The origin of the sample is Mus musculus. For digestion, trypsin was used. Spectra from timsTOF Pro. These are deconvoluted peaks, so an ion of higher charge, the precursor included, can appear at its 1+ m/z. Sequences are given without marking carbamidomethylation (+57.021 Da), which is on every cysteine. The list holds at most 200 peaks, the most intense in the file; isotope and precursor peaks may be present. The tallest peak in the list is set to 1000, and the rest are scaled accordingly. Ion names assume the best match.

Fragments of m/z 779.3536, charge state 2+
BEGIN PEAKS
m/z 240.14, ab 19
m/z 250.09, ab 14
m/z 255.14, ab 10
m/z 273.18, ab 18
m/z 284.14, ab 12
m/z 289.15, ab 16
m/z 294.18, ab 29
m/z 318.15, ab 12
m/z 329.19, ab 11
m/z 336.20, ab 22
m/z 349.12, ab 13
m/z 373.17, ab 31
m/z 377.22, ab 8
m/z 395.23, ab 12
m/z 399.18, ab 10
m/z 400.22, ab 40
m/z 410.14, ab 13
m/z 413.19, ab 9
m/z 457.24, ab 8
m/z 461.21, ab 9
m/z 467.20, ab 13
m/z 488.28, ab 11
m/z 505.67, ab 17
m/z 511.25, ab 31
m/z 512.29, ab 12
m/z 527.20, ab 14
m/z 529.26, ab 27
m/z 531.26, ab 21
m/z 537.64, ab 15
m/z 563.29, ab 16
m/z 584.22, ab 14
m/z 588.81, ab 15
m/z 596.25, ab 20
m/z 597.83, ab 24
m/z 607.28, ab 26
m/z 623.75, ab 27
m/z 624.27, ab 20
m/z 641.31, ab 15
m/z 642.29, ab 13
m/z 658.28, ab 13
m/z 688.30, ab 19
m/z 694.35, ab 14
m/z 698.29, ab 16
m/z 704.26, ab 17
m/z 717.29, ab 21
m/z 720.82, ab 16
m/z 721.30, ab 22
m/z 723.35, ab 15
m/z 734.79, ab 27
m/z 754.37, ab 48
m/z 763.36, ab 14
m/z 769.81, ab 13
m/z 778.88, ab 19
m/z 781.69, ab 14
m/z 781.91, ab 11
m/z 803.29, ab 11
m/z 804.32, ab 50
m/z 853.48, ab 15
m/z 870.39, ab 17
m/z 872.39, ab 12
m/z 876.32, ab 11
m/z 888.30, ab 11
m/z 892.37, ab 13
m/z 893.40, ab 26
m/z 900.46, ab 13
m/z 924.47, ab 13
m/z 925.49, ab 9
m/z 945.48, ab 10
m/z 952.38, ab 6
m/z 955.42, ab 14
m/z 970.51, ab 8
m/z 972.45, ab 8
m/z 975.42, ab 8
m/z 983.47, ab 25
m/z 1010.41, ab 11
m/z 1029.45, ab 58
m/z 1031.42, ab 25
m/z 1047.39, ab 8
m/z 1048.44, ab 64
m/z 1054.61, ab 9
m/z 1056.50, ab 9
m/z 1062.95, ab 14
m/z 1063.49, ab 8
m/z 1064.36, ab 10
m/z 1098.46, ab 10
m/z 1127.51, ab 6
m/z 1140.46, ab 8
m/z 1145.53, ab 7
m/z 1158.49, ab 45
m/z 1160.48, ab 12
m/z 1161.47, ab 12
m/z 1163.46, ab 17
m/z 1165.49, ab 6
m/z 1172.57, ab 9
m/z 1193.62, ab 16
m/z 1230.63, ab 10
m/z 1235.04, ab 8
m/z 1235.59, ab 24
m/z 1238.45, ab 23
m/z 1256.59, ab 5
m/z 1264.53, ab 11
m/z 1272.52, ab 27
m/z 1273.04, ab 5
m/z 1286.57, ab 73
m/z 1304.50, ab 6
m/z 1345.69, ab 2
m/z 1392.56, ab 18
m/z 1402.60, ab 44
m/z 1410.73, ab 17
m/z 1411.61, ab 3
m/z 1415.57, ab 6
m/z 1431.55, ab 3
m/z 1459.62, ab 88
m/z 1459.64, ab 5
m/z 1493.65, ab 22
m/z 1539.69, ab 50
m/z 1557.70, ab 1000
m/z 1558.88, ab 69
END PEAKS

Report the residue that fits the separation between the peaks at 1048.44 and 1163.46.
Difference 115.02, in line with aspartate (D) (residue mass 115.03).

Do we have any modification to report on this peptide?
Nope.

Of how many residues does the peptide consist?
13 residues long.

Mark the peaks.
294.18 y2, 373.17 internal-DKE, 377.22 y3-H2O, 395.23 y3, 400.22 b4, 461.21 internal-IMDT, 511.25 b5-H2O, 529.26 b5, 623.75 b11-H2O^2, 624.27 y5-NH3, 641.31 y5, 721.30 y12-NH3^2, 754.37 y6, 804.32 b7, 1029.45 y8, 1031.42 b9-NH3, 1048.44 b9, 1140.46 y9-H2O, 1158.49 y9, 1163.46 b10, 1264.53 b11, 1286.57 y10, 1411.61 b12, 1557.70 prec

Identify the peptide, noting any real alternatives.
VGDKECDIMDTFK
Confidence in the match: confident

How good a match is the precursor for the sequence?
With a calculated m/z of 779.3498, the error comes to +4.9 ppm.

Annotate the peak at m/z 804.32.
Ion: b7. m/z: 804.32. Corresponds to the first 7 residues (VGDKECD), charge 1+.

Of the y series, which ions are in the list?
y2, y3, y5, y6, y8, y9 and y10.